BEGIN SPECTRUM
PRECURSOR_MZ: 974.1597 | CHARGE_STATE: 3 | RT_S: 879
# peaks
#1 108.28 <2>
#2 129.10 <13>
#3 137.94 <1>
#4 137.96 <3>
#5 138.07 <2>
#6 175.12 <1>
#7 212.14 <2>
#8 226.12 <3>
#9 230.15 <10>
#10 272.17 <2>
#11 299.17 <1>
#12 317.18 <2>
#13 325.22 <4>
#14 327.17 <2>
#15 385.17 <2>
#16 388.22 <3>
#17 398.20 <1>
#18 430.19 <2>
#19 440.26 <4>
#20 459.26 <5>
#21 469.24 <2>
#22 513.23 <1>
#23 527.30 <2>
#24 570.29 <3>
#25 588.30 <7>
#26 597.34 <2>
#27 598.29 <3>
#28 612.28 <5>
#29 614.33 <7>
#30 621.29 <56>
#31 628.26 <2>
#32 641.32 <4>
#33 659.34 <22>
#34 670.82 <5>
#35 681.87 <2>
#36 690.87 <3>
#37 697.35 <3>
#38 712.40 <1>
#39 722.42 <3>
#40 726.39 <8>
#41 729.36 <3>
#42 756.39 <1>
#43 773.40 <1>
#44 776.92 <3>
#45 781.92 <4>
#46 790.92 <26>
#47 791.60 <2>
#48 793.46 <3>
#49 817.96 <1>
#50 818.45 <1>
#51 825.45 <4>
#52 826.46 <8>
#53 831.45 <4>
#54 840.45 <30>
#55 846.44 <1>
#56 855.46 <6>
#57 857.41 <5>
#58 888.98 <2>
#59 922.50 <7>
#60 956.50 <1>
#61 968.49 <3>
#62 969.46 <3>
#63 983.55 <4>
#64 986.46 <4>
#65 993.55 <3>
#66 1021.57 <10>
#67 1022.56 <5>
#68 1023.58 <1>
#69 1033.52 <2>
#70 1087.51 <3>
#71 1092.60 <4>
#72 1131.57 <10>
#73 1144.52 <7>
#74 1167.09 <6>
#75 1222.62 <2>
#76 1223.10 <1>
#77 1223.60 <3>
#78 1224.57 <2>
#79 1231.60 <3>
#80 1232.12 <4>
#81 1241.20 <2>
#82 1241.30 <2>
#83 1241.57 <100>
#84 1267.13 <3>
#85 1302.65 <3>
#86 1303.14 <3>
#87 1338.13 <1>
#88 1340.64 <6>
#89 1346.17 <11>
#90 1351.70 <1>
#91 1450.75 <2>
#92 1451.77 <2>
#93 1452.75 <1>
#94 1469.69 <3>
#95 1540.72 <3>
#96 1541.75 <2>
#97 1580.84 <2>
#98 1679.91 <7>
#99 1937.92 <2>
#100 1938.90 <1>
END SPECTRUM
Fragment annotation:
y(1) 175.12
b(2)-H2O 212.14
internal PQ 226.12
b(2) 230.15
y(2) 272.17
b(3)-H2O 299.17
b(3) 317.18
internal PVK 325.22
internal PQT 327.17
internal PGTE 385.17
b(4) 388.22
internal PQTA 398.20
y(4) 440.26
b(5) 459.26
internal PQTAA 469.24
internal PGTEQ 513.23
y(5) 527.30
b(6)-H2O 570.29
b(6) 588.30
y(12)-H2O^2 612.28
y(6) 614.33
y(12)^2 621.29
internal PGTEQD 628.26
b(7)-H2O 641.32
b(7) 659.34
y(13)^2 670.82
b(14)-H2O^2 681.87
b(14)^2 690.87
b(15)^2 726.39
y(7) 729.36
b(8) 756.39
b(16)-H2O^2 781.92
b(16)^2 790.92
b(17)-H2O^2 831.45
b(17)^2 840.45
b(9) 855.46
y(8) 857.41
b(18)^2 888.98
prec-NH3^3 968.49
y(19)^2 969.46
b(10) 983.55
y(9) 986.46
y(20)^2 1033.52
y(10) 1087.51
y(22)^2 1131.57
y(11) 1144.52
y(23)^2 1167.09
y(24)-H2O^2 1222.62
y(24)-NH3^2 1223.10
y(24)^2 1231.60
b(25)-H2O^2 1232.12
y(12) 1241.57
y(25)^2 1267.13
y(26)^2 1302.65
y(13) 1340.64
y(27)^2 1346.17
b(15) 1451.77
y(14) 1469.69
y(15) 1540.72
b(16) 1580.84
b(17) 1679.91
y(19) 1937.92
Proposed sequence: TKSAAEAPVKPQTAAEVPGTEQDSSPAPR (confidence 99%)
Modifications: none
Calculated monoisotopic mass: 2919.4574 Da
Explained intensity: 80%
Source protein: Transcription termination factor Rho (rho, B2UQ10)
Species: Akkermansia muciniphila

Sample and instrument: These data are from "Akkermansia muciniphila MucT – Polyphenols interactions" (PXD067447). Organism of origin: Akkermansia muciniphila ATCC BAA-835. The sample: strain: MucT (ATCC BAA-835); material: cells; medium: basal medium; treatment: vehicle control; time: 12 h. Proteins were subjected to digestion with trypsin. The instrument was Orbitrap Exploris 480, and the fragmentation method was HCD.